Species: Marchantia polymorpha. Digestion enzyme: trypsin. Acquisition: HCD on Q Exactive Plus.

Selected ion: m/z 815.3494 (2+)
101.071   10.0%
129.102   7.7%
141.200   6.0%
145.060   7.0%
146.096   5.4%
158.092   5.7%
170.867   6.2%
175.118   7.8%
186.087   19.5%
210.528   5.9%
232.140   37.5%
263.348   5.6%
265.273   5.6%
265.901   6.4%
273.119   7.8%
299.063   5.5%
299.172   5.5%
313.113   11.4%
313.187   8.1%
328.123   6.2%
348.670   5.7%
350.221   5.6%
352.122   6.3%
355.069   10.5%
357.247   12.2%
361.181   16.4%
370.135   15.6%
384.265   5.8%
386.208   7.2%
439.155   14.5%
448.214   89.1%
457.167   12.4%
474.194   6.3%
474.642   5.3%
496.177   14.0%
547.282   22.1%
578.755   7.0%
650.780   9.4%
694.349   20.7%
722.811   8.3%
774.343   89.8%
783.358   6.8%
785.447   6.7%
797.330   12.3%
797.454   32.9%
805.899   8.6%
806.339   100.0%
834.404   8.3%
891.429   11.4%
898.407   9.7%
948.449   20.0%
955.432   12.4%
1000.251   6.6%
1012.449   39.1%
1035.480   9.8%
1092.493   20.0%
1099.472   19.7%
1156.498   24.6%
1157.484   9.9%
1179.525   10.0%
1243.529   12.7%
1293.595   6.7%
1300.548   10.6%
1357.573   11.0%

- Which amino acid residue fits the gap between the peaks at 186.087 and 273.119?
  Measured gap 87.032 versus residue mass 87.032: a match to serine (S).

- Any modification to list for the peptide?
  Yes, the peptide bears oxidation on M12.

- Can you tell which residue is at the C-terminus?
  R (arginine).

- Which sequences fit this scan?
  QGSGGSGSGGGM(ox)FVSEGR
Conf.: confident

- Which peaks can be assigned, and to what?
  - 175.12: y1
- 232.14: y2
- 361.18: y3
- 448.21: y4
- 547.28: y5
- 694.35: y6
- 898.41: y8
- 955.43: y9
- 1012.45: y10
- 1099.47: y11
- 1156.50: y12
- 578.76: y12^2
- 1243.53: y13
- 1300.55: y14
- 650.78: y14^2
- 1357.57: y15
- 722.81: y16^2
- 186.09: b2
- 273.12: b3
- 474.19: b6
- 834.40: y8-64
- 891.43: y9-64
- 948.45: y10-64
- 1035.48: y11-64
- 313.11: b4-17
- 370.14: b5-17
- 457.17: b6-17
- 101.07: a1
- 158.09: a2
- 806.34: precursor-18^2
- 145.06: internal GS

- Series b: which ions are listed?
  b2, b3 and b6.

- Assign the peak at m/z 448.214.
  The signal at m/z 448.214 corresponds to y4, namely the last 4 residues (SEGR), charge 1+.

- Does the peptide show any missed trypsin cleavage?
  Count: 0.